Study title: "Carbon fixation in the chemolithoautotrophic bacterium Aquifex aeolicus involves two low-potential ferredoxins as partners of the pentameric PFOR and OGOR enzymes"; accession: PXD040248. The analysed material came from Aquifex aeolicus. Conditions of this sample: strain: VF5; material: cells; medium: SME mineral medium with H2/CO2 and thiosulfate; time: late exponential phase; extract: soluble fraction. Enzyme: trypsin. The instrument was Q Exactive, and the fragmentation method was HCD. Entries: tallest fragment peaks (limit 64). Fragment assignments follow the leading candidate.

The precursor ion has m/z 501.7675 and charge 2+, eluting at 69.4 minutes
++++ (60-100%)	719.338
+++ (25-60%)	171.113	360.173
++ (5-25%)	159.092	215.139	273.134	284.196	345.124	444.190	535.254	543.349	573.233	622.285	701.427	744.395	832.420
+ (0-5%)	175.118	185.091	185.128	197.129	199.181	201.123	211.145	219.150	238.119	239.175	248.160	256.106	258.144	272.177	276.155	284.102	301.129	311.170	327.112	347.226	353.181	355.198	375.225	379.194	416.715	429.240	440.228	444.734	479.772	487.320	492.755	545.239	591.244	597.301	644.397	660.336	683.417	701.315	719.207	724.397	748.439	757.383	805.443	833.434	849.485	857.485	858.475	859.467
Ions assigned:
276.155 y2 +EK
375.225 y3 +V
535.254 y4 +C(cam)
622.285 y5 +S
719.338 y6 +P
360.173 y6(2+)
832.420 y7 +L
416.715 y7(2+)
171.113 b2 +GL
284.196 b3 +L
258.144 y2-H2O
185.091 PS internal
211.145 LP internal
327.112 PSC(cam)-H2O internal
345.124 PSC(cam) internal
444.190 PSC(cam)V internal
573.233 PSC(cam)VE internal
Suggested sequence: GLLPSC(cam)VEK
Match probability: 0.99
Elemental formula: C43H75N11O14S
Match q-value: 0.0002
From protein: Dimethylsulfoxide reductase chain B (dmsB2, O66481)
Protein's organism: Aquifex aeolicus
Residues whose order the peaks leave open: G1-L2, E8-K9